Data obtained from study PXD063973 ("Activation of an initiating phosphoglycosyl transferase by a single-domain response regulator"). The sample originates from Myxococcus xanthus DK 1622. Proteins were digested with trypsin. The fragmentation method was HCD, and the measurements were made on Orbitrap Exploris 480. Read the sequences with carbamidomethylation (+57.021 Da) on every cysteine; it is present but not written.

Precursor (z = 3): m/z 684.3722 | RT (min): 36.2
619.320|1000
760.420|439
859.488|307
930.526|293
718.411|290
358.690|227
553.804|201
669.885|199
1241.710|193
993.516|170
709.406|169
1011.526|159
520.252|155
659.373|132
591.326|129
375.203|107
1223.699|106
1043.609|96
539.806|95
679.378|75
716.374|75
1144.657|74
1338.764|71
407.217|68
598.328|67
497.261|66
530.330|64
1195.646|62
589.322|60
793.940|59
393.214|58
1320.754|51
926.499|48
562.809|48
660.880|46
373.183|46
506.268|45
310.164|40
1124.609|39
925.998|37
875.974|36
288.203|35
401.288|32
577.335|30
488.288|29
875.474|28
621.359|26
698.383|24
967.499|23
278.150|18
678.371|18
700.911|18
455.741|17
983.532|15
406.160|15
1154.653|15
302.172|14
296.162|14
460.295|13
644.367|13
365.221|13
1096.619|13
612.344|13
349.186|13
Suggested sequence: SLTYGELSTEVNKLANALK - 90%
Modified residues: none | Molecular formula: C90H151N23O31 | Mass error: +0.1 ppm | Bonds covered: 5 of 18 | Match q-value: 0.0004 | From protein: Acetyl-coenzyme A synthetase (acsA, Q1D984) | Organism: Myxococcus xanthus
Labelled peaks:
ion	m/z
b(3)	302.17
y(12) 2+	644.37
precursor-H2O 3+	678.37
y(13) 2+	700.91
y(15) 2+	793.94
y(16) 2+	875.47
y(16) 2+ iso1	875.97
y(17) 2+	926.00
y(17) 2+ iso1	926.50